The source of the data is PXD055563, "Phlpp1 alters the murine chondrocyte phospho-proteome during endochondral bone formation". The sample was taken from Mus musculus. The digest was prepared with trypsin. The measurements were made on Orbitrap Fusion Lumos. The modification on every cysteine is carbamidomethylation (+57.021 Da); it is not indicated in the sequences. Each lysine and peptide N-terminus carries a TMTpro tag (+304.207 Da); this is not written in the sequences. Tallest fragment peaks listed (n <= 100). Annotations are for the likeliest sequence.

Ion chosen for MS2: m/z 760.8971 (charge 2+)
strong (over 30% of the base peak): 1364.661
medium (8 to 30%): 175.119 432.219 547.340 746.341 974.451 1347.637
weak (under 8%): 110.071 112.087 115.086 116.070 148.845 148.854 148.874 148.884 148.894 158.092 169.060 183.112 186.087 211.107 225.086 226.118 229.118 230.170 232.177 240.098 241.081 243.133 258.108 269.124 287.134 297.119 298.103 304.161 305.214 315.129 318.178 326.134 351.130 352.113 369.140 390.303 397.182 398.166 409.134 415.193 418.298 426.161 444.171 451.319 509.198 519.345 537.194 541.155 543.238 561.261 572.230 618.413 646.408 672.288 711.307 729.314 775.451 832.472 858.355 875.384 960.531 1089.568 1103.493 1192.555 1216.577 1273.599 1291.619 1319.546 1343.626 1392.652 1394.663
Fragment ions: imm R-NH3 at 112.087, y1-NH3+ at 158.092, y1+ at 175.119, y2-NH3+ at 287.134, int. EGQ-H2O at 297.119, y2+ at 304.161, intact tag at 305.214, int. EGQ at 315.129, a1+ at 390.303, y3-NH3+ at 415.193, b1+ at 418.298, y3+ at 432.219, int. EGQE at 444.171, a2+ at 519.345, b2+ at 547.340, y4+ at 561.261, a3+ at 618.413, b3+ at 646.408, y5-NH3+ at 672.288, y6-NH3+ at 729.314, y6+ at 746.341, b4+ at 775.451, b5+ at 832.472, y7-NH3+ at 858.355, y7+ at 875.384, b6+ at 960.531, y8+ at 974.451, b7+ at 1089.568, y9+ at 1103.493
Candidate: LEVEGQEQER
Assignment confidence: high
Modifications: only the fixed ones
Calculated mass: 1519.7803 Da
Mass error: -0.4 ppm
Share of listed intensity explained: 40%
Bond coverage: 9 of 9
Source protein: Caldesmon 1 (Cald1, E9QA15)
Protein's organism: Mus musculus